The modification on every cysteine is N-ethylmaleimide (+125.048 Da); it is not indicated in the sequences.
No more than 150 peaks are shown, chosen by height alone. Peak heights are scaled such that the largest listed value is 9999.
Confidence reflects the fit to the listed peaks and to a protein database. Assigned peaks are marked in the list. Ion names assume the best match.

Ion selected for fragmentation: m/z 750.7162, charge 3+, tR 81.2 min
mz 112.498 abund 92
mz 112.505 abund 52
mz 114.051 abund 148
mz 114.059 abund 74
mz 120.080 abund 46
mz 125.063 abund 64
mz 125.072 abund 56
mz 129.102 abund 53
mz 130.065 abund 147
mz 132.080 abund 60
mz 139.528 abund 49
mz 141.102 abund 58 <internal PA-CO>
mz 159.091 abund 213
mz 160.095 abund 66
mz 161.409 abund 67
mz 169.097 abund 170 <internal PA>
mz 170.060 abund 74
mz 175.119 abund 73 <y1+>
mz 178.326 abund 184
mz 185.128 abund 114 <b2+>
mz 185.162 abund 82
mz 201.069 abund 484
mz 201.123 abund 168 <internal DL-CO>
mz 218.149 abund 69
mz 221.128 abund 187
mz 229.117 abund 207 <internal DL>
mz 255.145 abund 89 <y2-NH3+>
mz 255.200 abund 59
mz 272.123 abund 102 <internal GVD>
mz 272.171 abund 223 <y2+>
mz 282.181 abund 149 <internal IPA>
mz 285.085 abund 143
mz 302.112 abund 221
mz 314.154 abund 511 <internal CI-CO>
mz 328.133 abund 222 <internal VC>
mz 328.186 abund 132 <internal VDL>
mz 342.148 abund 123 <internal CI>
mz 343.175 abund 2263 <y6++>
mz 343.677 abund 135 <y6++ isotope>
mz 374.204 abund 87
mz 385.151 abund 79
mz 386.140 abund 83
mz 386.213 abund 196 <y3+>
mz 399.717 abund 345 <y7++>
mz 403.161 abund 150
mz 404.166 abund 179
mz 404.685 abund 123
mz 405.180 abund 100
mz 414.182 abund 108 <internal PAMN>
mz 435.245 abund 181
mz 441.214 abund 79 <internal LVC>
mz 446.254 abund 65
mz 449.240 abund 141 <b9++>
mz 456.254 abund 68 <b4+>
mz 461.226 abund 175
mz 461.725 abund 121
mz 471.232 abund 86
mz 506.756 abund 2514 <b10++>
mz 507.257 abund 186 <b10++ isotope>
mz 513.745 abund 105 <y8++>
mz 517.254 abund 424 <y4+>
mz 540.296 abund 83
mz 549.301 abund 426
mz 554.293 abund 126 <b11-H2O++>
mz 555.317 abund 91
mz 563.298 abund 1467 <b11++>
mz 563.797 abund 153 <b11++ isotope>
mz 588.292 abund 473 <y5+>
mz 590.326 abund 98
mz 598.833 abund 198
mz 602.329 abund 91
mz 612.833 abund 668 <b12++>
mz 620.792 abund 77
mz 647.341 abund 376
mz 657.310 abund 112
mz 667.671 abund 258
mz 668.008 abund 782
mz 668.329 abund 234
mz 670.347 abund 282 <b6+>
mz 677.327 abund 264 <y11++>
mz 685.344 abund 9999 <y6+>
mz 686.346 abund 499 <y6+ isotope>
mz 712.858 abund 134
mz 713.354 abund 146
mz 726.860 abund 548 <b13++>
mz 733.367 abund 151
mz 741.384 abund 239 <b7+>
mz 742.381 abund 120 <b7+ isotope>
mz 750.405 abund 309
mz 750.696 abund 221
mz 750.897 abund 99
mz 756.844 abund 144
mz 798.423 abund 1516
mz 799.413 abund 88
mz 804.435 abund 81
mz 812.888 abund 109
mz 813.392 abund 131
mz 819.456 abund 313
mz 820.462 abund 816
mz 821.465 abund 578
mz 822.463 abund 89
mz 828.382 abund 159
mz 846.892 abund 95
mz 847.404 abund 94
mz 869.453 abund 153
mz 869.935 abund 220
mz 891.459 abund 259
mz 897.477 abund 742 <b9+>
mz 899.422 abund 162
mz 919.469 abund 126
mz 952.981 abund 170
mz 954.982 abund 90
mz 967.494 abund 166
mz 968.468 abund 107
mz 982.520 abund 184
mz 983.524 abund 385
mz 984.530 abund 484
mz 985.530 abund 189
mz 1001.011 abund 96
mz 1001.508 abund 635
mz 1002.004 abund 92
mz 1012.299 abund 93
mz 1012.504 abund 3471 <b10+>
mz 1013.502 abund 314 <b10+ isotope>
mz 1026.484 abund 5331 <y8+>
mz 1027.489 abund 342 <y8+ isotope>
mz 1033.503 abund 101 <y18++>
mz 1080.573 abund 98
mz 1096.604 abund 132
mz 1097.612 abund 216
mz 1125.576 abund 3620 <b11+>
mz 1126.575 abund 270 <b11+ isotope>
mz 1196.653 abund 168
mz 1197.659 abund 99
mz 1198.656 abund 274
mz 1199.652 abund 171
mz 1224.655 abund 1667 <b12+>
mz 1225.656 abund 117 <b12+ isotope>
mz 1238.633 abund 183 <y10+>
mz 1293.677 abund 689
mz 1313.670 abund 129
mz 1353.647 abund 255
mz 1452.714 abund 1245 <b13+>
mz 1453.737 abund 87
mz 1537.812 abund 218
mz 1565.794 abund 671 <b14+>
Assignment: LADRVDAGVDLVCIPAMNPR
Chance of being right: 0.99
Could also be: nothing close
PTMs: only the fixed ones
Elemental formula: C96H160N28O30S2
Calculated monoisotopic mass: 2249.1297 Da
Precursor mass error: -1.3 ppm
Backbone bonds with an ion: 15 of 19
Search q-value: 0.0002
Measured neutral mass: 2249.127 Da
Probable co-eluting peptide: WDTLYPLYIDAK [z=2] - y2+ 218.149, b2+ 302.112, b3+ 403.161, y7+ 819.456, y8+ 982.520, y10+ 1196.653

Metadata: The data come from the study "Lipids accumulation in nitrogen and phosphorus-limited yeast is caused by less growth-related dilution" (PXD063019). The study covers Yarrowia lipolytica and Rhodotorula toruloides. Conditions of this sample: strain: IFO0880; material: cells; method: label-free data-dependent acquisition, Orbitrap Fusion Lumos. For digestion, trypsin was used. The fragments were produced by HCD.